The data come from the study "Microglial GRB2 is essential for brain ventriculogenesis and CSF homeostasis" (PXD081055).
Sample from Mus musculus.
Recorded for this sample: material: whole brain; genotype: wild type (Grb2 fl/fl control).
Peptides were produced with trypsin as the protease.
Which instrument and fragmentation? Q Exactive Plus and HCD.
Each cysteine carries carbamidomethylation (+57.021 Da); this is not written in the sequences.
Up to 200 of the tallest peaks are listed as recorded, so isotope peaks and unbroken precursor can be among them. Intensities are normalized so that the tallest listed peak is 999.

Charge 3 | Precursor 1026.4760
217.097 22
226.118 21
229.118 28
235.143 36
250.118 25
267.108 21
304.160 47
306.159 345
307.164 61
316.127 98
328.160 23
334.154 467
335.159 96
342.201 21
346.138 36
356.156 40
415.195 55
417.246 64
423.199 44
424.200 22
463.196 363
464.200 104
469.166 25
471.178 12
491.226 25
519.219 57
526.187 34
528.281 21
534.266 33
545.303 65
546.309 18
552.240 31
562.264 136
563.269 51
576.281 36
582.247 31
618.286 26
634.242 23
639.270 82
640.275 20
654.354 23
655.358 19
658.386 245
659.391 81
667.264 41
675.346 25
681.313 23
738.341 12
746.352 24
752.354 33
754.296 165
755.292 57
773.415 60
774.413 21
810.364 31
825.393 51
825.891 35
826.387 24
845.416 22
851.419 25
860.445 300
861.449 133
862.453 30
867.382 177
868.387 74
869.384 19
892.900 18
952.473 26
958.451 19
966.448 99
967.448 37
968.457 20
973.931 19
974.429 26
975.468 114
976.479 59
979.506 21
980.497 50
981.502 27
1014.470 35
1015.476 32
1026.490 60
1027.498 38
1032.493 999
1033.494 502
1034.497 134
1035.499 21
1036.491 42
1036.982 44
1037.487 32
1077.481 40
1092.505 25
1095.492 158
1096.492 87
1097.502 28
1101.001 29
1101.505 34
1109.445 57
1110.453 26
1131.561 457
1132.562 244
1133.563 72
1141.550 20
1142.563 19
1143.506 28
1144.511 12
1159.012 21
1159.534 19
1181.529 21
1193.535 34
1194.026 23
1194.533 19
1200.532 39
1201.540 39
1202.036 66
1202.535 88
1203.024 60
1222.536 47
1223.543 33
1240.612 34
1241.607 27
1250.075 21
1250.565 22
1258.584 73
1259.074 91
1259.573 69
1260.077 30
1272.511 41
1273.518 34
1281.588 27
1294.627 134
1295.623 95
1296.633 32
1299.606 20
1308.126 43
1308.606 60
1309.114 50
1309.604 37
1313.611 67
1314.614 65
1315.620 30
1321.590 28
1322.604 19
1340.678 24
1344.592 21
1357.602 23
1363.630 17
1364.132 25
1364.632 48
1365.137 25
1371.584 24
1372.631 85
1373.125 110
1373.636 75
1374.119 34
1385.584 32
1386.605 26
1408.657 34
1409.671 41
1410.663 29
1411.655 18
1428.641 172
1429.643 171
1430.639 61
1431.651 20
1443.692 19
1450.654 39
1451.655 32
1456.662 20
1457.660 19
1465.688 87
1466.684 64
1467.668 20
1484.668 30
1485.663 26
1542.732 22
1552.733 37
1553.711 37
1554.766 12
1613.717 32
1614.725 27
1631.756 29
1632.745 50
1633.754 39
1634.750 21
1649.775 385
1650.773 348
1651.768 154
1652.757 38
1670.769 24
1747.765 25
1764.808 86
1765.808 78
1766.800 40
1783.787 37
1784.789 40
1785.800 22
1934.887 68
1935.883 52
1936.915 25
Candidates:
1. FWEVISDEHGIDPSGNYVGDSDLQLER: 99%
Mods: none | Theoretical neutral mass: 3076.4050 Da | Mass error: +0.4 ppm | Share of listed intensity explained: 73% | Source protein: Tubulin beta-3 chain (Tubb3, Q9ERD7) | Protein positions: 20-46 | Organism: Mus musculus | Observed mass: 3076.406 Da | Residues the ladder does not order: F1-W2, S6-D7, E26-R27
Fragment assignments:
229.118  internal-EV
267.108  internal-EH
304.160  y2
306.159  a2
307.164  a2 13C
316.127  internal-WE
334.154  b2
335.159  b2 13C
342.201  internal-EVI
356.156  internal-PSGN
415.195  internal-WEV
417.246  y3
423.199  internal-HGID
424.200  internal-HGID 13C
463.196  b3
464.200  b3 13C
469.166  internal-SDEH
519.219  internal-PSGNY
528.281  y4-NH3
534.266  a4
545.303  y4
546.309  y4 13C
562.264  b4
563.269  b4 13C
618.286  internal-PSGNYV
658.386  y5
659.391  y5 13C
675.346  b5
773.415  y6
774.413  y6 13C
825.393  y15 2+
825.891  y15 2+ 13C
826.387  y15 2+ 13C2
860.445  y7
861.449  y7 13C
862.453  y7 13C2
958.451  y8-NH3
973.931  b17 2+
974.429  b17 2+ 13C
975.468  y8
976.479  y8 13C
1032.493  y9
1033.494  y9 13C
1034.497  y9 13C2
1035.499  y9 13C3
1036.491  y19 2+
1092.505  y20-NH3 2+
1101.001  y20 2+
1101.505  y20 2+ 13C
1131.561  y10
1132.562  y10 13C
1133.563  y10 13C2
1143.506  b9
1144.511  b9 13C
1193.535  y22-NH3 2+
1200.532  b10
1201.540  b10 13C
1202.036  y22 2+
1202.535  y22 2+ 13C
1250.075  y23-NH3 2+
1258.584  y23 2+
1294.627  y11
1295.623  y11 13C
1296.633  y11 13C2
1299.606  y24-NH3 2+
1313.611  b11
1314.614  b11 13C
1315.620  b11 13C2
1363.630  y25-H2O 2+
1364.132  y25-H2O 2+ 13C
1364.632  y25-H2O 2+ 13C2
1365.137  y25-H2O 2+ 13C3
1372.631  y25 2+
1373.125  y25 2+ 13C
1373.636  y25 2+ 13C2
1408.657  y12
1409.671  y12 13C
1410.663  y12 13C2
1411.655  y12 13C3
1428.641  b12
1429.643  b12 13C
1430.639  b12 13C2
1431.651  b12 13C3
1456.662  y26-H2O 2+
1465.688  y13
1466.684  y13 13C
1552.733  y14
1631.756  y15-H2O
1632.745  y15-NH3
1633.754  y15-NH3 13C
1634.750  y15-NH3 13C2
1649.775  y15
1650.773  y15 13C
1651.768  y15 13C2
1747.765  y16-NH3
1764.808  y16
1765.808  y16 13C
1766.800  y16 13C2
1783.787  b16
1784.789  b16 13C
1785.800  b16 13C2
1934.887  y18
1935.883  y18 13C